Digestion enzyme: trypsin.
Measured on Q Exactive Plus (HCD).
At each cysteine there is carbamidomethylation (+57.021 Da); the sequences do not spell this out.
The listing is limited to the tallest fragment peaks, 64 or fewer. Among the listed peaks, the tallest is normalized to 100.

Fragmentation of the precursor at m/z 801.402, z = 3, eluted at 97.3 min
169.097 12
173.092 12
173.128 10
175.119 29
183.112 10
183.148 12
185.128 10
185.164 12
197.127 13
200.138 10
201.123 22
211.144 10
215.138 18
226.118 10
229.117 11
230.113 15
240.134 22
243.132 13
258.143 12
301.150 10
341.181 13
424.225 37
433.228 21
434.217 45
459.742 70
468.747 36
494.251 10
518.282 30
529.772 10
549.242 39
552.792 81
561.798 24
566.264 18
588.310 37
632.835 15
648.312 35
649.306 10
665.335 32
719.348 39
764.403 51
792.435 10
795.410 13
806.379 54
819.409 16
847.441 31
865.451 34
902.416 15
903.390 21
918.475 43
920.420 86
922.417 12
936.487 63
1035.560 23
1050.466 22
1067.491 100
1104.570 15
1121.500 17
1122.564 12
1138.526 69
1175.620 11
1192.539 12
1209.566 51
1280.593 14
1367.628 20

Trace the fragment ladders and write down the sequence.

Precursor m/z 801.402, charge 3+, neutral mass 2401.184 Da.

The y ions, taken from the C-terminus, build up from water plus a proton (19.018):
y1 175.119: +156.101 = R
y3 434.217: +259.098 = possibly C(+57.02) + V, or M + Q (order not shown)
y4 549.242: +115.025 = perhaps D
y5 648.312: +99.070 = V
y6 719.348: +71.036 = A
y7 806.379: +87.031 = S
y8 920.420: +114.041 = N
y9 1067.491: +147.071 = F
y10 1138.526: +71.035 = A
y11 1209.566: +71.040 = A
y12 1280.593: +71.027 = A
y13 1367.628: +87.035 = S
Remaining mass between the last y ion and MH+: 1034.56 = a gap (residues unknown)

b ions in order from the N-terminus, measured from a proton (1.007):
b? 566.264: +565.257 = a gap (residues unknown)
b? 665.335: +99.071 = V
b? 764.403: +99.068 = V
b? 865.451: +101.048 = T
b? 936.487: +71.036 = A
b? 1035.560: +99.073 = V

Sequence with mass gaps: [gap 565.257]VVTAVSAAAFNSAV[gap 115.025][gap 259.098]R.

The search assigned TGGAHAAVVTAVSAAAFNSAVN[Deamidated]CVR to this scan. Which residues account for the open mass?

565.257 Da is TGGAHAA, whose residues add up to 565.261.
115.025 Da is N[Deamidated], whose residues add up to 115.027.
259.098 Da is C[Carbamidomethyl]V, whose residues add up to 259.099.
The peptide's calculated mass is 2401.181 Da.

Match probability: 99%
Fragment assignments: 173.092 -> internal-TA | 173.128 -> internal-VT-CO | 175.119 -> y1 | 183.112 -> internal-VT-H2O | 201.123 -> internal-VT | 230.113 -> internal-SAA | 240.134 -> internal-AVS-H2O | 258.143 -> internal-AVS | 301.150 -> internal-SAAA | 424.225 -> b10-H2O^2 | 433.228 -> b10^2 | 434.217 -> y3 | 459.742 -> b11-H2O^2 | 468.747 -> b11^2 | 518.282 -> b12^2 | 549.242 -> y4 | 552.792 -> b13-H2O^2 | 561.798 -> b13^2 | 566.264 -> b7 | 588.310 -> b14-H2O^2 | 632.835 -> b15^2 | 648.312 -> y5 | 665.335 -> b8 | 719.348 -> y6 | 764.403 -> b9 | 806.379 -> y7 | 847.441 -> b10-H2O | 865.451 -> b10 | 902.416 -> y8-H2O | 903.390 -> y8-NH3 | 918.475 -> b11-H2O | 920.420 -> y8 | 936.487 -> b11 | 1035.560 -> b12 | 1050.466 -> y9-NH3 | 1067.491 -> y9 | 1104.570 -> b13-H2O | 1121.500 -> y10-NH3 | 1122.564 -> y23^2 | 1138.526 -> y10 | 1175.620 -> b14-H2O | 1192.539 -> y11-NH3 | 1209.566 -> y11 | 1280.593 -> y12 | 1367.628 -> y13